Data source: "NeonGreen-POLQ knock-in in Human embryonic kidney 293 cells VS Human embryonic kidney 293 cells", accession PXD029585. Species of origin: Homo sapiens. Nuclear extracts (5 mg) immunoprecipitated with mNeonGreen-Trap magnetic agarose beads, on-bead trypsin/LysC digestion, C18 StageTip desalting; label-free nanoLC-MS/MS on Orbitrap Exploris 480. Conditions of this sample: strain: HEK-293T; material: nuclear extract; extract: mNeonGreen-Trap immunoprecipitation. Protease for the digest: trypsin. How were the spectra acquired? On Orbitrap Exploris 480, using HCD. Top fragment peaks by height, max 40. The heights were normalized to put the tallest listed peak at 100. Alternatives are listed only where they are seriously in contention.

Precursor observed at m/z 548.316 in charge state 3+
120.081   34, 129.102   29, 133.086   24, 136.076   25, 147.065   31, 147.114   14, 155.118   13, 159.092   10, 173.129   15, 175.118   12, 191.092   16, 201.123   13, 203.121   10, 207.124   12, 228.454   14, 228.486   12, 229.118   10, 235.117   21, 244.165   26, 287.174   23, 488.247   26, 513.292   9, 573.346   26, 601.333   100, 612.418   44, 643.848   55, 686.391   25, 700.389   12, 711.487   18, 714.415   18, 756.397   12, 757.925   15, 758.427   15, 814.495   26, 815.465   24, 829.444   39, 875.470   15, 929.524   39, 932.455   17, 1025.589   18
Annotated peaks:
ion	m/z
y5+	601.333
b8+	929.524
y7+	815.465
b9-NH3+	1025.589
y6+	714.415
a2+	201.123
y1+	175.118
b2+	229.118
b9-NH3++	513.292
Likeliest peptide: DLINKMLTINPSKR - fairly confident, 90%
Modifications: none | Elemental formula: C71H127N21O21S | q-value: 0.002 | From protein: Calcium/calmodulin-dependent protein kinase type II subunit alpha (CAMK2A, Q9UQM7) | Organism: Homo sapiens | Order not fixed by the main ion series: D1-L2, I3-L7, N10-K13